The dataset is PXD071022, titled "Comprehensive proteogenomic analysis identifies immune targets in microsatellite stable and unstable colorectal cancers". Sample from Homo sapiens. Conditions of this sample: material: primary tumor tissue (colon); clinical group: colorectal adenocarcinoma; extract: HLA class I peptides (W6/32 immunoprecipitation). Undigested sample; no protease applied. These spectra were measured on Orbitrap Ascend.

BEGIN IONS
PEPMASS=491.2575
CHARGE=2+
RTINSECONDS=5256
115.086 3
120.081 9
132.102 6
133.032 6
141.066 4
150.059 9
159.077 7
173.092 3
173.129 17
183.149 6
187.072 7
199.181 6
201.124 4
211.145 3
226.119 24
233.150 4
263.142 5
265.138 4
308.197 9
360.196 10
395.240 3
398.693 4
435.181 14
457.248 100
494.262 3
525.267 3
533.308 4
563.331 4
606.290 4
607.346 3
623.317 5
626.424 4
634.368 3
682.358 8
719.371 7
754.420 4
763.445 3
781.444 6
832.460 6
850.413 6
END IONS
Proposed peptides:
1. GEIPQPPLM (confident)
Mods: none | Molecular formula: C44H72N10O13S | Mass error: +0.3 ppm | Matched intensity: 61% | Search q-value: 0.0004 | From protein: Splicing regulatory glutamine/lysine-rich protein 1 (SREK1, Q8WXA9) | Position in protein: 45-53 | Species: Homo sapiens | Neutral mass: 980.500 Da
Identified fragments: 150.059 (y1) | 263.142 (y2) | 360.196 (y3) | 457.248 (y4) | 682.358 (y6) | 187.072 (b2) | 525.267 (b5) | 719.371 (b7) | 832.460 (b8) | 159.077 (a2) | 183.149 (internal IP-28) | 211.145 (internal IP) | 226.119 (internal PQ) | 308.197 (internal PPL) | 533.308 (internal PQPPL)